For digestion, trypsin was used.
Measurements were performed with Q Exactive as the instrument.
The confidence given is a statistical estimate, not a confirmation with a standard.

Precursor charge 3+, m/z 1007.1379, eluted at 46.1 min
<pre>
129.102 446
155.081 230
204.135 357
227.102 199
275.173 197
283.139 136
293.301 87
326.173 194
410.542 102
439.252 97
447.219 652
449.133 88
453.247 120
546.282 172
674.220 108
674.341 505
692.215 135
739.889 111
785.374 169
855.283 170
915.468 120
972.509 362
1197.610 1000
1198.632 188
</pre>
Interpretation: GGEDM[Oxidation]ADYKPEVIDGTAGPGAGLQGAVGDAGK
Probability correct: 90%
Modifications: oxidation on M5 | Formula: C126H199N35O49S | Calculated monoisotopic mass: 3018.3877 Da | Error: +1.4 ppm | Intensity explained: 88% | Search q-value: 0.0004 | Measured neutral mass: 3018.392 Da | Residues whose order the peaks leave open: G1-D7, K9-G18, P19-A21, G22-Q24, G25-A26, G28-D29, G31-K32
Assigned peaks: 129.102 = y1-H2O | 155.081 = internal GP | 204.135 = y2 | 227.102 = internal PE | 275.173 = y3 | 283.139 = internal AGPG | 326.173 = internal PEV | 439.252 = internal PEVI | 447.219 = y5 | 449.133 = internal GEDM[Oxidation] | 546.282 = y6 | 674.220 = b7-H2O | 674.341 = y8 | 692.215 = b7 | 785.374 = y9-NH3 | 855.283 = b8 | 972.509 = y11 | 1197.610 = y14